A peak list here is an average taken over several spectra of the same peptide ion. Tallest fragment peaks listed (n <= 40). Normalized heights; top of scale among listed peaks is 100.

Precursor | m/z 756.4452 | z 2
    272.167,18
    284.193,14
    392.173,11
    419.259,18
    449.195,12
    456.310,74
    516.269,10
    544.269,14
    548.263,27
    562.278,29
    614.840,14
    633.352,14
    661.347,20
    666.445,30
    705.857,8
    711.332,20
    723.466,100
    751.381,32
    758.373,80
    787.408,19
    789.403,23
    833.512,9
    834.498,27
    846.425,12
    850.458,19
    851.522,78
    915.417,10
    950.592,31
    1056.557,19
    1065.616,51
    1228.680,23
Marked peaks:
| m/z | ion |
|---|---|
| 284.193 | b3 |
| 392.173 | int LYD |
| 449.195 | int GLYD |
| 456.310 | y4 |
| 544.269 | b5-H2O |
| 562.278 | b5 |
| 614.840 | y11++ |
| 633.352 | a6 |
| 661.347 | b6 |
| 666.445 | y6 |
| 723.466 | y7 |
| 789.403 | b7 |
| 834.498 | y8-NH3 |
| 846.425 | b8 |
| 851.522 | y8 |
| 950.592 | y9 |
| 1056.557 | b10 |
| 1065.616 | y10 |
| 1228.680 | y11 |
Best match: IGLYDVQGPIPLVK (0.99)
PTMs: none; Cleavages seen: 7 of 13; Residues the ladder does not order: I1-L3, P9-I10, P11-K14

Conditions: The biological source of the sample is Zea mays. Peptide fragmentation: CID.